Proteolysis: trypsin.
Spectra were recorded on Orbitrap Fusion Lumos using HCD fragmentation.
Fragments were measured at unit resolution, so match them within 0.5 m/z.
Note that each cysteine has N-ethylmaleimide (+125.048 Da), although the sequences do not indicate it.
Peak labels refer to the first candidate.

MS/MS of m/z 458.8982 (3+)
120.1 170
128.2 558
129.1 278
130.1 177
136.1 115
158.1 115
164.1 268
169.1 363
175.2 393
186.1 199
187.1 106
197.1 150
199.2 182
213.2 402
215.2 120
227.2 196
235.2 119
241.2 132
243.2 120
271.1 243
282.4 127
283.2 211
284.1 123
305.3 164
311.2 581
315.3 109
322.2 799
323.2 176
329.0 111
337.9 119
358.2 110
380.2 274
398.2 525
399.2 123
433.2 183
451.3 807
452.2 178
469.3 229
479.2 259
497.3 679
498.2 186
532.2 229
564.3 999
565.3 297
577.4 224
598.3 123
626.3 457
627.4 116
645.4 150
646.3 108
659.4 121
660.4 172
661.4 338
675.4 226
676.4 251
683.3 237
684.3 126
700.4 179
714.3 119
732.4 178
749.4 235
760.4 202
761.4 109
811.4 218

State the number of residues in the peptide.
11 amino acid residues.

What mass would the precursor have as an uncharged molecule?
1373.673 Da, calculated as (m/z − 1.00728) × 3.

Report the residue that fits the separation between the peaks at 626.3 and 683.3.
The gap is 57.0, which matches glycine (G), residue mass 57.0.

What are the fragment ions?
175.2 is y1; 322.2 is y2; 451.3 is y3; 564.3 is y4; 749.4 is y6; 164.1 is b1; 311.2 is b2; 398.2 is b3; 497.3 is b4; 626.3 is b5; 683.3 is b6; 811.4 is b7; 158.1 is y1-NH3; 433.2 is y3-H2O; 380.2 is b3-H2O; 136.1 is a1; 283.2 is a2; 469.3 is a4; 120.1 is imm. F; 399.2 is b3 M+1; 452.2 is y3 M+1; 498.2 is b4 M+1; 565.3 is y4 M+1; 627.4 is b5 M+1; 684.3 is b6 M+1

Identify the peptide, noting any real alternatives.
1. [Delta:H(2)C(2)]-HFSVEGQLEFR (fairly high, 85%)

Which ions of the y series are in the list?
y1, y2, y3, y4 and y6.

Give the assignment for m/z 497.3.
The signal at m/z 497.3 is annotated b4: the first 4 residues (HFSV), charge 1+.

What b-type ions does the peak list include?
b1, b2, b3, b4, b5, b6 and b7.